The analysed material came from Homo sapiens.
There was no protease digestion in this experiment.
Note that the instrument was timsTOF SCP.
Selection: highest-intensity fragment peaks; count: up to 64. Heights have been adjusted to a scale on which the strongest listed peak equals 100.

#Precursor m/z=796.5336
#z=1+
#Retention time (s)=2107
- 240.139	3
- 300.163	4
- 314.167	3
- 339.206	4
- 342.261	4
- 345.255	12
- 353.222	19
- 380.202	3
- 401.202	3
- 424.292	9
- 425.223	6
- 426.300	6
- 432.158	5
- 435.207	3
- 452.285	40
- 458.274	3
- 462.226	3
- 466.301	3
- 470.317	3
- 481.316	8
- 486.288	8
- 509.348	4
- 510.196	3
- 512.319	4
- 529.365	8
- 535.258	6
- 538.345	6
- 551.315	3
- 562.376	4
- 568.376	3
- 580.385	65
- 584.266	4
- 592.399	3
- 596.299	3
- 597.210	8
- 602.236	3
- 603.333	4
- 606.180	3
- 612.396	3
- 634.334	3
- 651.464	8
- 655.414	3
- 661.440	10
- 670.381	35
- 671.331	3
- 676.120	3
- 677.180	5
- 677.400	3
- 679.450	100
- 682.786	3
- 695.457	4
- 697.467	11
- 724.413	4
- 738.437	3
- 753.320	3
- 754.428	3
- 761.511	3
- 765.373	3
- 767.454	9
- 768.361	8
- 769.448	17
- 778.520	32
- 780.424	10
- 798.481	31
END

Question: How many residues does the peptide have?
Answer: The peptide has 8 residues.

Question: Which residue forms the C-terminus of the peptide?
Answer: Valine, i.e. V.

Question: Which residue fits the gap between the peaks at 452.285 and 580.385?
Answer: Between the peaks lies a gap of 128.100, matching lysine (K), for which the residue mass is 128.095.

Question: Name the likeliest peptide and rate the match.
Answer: VPAALKVV - confident, 99%

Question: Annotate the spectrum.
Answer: 240.139: int PAA, 339.206: b4+, 345.255: y3+, 353.222: int PAAL, 424.292: a5+, 452.285: b5+, 481.316: int PAALK, 529.365: y5+, 562.376: b6-H2O+, 580.385: b6+, 651.464: a7+, 661.440: b7-H2O+, 679.450: b7+, 697.467: y7+, 778.520: p-H2O+

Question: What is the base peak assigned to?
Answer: m/z 679.450 is identified as b7+, representing the first 7 residues (VPAALKV), charge 1+.

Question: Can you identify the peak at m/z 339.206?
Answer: Peak at m/z 339.206, assigned b4+: the first 4 residues (VPAA), charge 1+.